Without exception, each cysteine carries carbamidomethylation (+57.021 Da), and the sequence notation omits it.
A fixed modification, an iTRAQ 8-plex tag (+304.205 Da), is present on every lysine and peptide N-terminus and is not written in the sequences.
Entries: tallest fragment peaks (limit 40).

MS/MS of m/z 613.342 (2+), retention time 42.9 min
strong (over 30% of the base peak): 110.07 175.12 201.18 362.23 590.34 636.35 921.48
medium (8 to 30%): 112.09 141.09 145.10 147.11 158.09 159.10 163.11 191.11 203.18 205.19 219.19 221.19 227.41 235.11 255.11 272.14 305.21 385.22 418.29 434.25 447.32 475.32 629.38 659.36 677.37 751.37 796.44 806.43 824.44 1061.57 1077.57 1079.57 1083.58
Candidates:
* GLDSFLNR: 99%
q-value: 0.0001
Neutral mass: 1224.669 Da
Residues the ladder does not order: L6-N7
Explained peaks:
636.35 → y5
175.12 → y1
590.34 → b3
362.23 → b1
677.37 → b4
272.14 → y2-NH3
751.37 → y6
158.09 → y1-NH3
385.22 → y3-NH3
824.44 → b5
112.09 → imm(R-NH3)
796.44 → a5
806.43 → b5-H2O
659.36 → b4-H2O
475.32 → b2
447.32 → a2
305.21 → whole tag

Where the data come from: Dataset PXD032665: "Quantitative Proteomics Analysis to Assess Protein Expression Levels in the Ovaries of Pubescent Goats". Biological source: Capra hircus. Sample conditions: strain: Anhui white goat; material: ovary; itraq mix: prepubertal and pubertal ovaries. Proteins were digested with trypsin. Instrument: Q Exactive HF.